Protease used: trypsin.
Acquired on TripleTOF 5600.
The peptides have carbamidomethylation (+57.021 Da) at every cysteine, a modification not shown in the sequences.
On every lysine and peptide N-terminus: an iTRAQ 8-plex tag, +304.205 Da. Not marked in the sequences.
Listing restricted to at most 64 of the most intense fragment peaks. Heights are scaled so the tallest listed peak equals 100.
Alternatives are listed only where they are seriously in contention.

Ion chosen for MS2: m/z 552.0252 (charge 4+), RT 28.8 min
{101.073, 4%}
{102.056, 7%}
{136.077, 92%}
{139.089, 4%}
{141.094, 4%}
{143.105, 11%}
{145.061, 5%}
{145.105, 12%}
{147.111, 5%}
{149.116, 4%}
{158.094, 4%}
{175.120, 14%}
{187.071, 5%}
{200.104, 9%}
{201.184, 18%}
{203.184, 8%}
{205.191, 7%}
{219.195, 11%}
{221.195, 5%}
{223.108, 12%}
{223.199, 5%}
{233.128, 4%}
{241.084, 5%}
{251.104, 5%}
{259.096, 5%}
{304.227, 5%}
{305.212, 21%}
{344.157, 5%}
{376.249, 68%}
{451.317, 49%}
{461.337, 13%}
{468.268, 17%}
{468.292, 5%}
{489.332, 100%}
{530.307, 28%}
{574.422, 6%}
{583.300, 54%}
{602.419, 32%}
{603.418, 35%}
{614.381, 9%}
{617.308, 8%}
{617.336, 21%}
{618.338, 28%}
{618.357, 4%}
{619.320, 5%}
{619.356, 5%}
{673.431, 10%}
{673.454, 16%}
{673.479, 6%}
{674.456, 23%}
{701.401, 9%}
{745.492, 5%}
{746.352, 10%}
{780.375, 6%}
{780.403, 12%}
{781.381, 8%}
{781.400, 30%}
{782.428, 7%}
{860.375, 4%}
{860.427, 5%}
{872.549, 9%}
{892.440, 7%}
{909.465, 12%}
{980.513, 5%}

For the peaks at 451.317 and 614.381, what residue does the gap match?
With a residue mass of 163.063, tyrosine (Y) matches the gap of 163.064.

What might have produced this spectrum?
YDYNSGEELESYK
Confidence in the match: 0.99

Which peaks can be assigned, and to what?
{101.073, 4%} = ?
{102.056, 7%} = ?
{136.077, 92%} = Y immonium
{139.089, 4%} = ?
{141.094, 4%} = ?
{143.105, 11%} = ?
{145.061, 5%} = ?
{145.105, 12%} = ?
{147.111, 5%} = ?
{149.116, 4%} = ?
{158.094, 4%} = ?
{175.120, 14%} = ?
{187.071, 5%} = ?
{200.104, 9%} = ?
{201.184, 18%} = ?
{203.184, 8%} = ?
{205.191, 7%} = ?
{219.195, 11%} = ?
{221.195, 5%} = ?
{223.108, 12%} = ?
{223.199, 5%} = ?
{233.128, 4%} = ?
{241.084, 5%} = ?
{251.104, 5%} = ?
{259.096, 5%} = ?
{304.227, 5%} = ?
{305.212, 21%} = ?
{344.157, 5%} = ?
{376.249, 68%} = ?
{451.317, 49%} = y1+
{461.337, 13%} = ?
{468.268, 17%} = b1+
{468.292, 5%} = ?
{489.332, 100%} = ?
{530.307, 28%} = ?
{574.422, 6%} = ?
{583.300, 54%} = b2+
{602.419, 32%} = ?
{603.418, 35%} = ?
{614.381, 9%} = y2+
{617.308, 8%} = ?
{617.336, 21%} = ?
{618.338, 28%} = ?
{618.357, 4%} = ?
{619.320, 5%} = ?
{619.356, 5%} = ?
{673.431, 10%} = ?
{673.454, 16%} = ?
{673.479, 6%} = ?
{674.456, 23%} = ?
{701.401, 9%} = y3+
{745.492, 5%} = ?
{746.352, 10%} = b3+
{780.375, 6%} = ?
{780.403, 12%} = ?
{781.381, 8%} = ?
{781.400, 30%} = ?
{782.428, 7%} = ?
{860.375, 4%} = ?
{860.427, 5%} = ?
{872.549, 9%} = ?
{892.440, 7%} = ?
{909.465, 12%} = ?
{980.513, 5%} = ?

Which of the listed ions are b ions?
b1, b2 and b3.